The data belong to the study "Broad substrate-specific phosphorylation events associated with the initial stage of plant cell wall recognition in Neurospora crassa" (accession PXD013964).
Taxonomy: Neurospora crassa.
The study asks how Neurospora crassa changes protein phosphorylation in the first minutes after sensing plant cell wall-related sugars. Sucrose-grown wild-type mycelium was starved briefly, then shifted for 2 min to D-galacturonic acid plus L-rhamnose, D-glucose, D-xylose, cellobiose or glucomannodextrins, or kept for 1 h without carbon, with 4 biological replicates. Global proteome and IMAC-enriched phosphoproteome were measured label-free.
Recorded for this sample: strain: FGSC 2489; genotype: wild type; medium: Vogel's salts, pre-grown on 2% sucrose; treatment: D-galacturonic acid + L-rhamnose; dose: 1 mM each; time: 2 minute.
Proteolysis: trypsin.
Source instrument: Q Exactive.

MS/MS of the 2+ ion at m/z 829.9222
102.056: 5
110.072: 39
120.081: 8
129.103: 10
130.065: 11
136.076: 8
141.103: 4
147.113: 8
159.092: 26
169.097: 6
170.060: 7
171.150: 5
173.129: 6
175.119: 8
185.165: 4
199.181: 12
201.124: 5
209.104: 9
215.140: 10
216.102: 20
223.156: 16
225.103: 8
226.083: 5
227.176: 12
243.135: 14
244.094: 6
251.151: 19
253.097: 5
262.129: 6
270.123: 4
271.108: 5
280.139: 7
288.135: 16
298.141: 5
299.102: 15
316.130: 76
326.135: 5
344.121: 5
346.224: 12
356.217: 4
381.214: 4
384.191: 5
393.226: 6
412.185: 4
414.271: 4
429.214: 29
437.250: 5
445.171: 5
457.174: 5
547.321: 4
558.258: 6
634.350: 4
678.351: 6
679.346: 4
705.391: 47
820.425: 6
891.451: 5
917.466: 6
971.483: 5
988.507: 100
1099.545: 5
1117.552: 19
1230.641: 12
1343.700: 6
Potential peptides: {"WELLEPADGTTVTRA": 0.99}
Cleavages seen: 8 of 14 | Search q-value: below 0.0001 | Measured neutral mass: 1657.830 Da
Assigned peaks: 102.056 is immonium E, 141.103 is int(PA-CO), 159.092 is immonium W, 169.097 is int(PA), 173.129 is int(TV-CO), 199.181 is int(LL-CO), 201.124 is int(TV), 215.140 is int(EL-CO), 227.176 is int(LL), 243.135 is int(EL), 244.094 is int(ADG), 288.135 is a2, 298.141 is int(EPA), 316.130 is b2, 356.217 is int(ELL), 429.214 is b3, 547.321 is y5, 705.391 is y7, 820.425 is y8, 891.451 is y9, 971.483 is y10-NH3, 988.507 is y10, 1099.545 is y11-H2O, 1117.552 is y11, 1230.641 is y12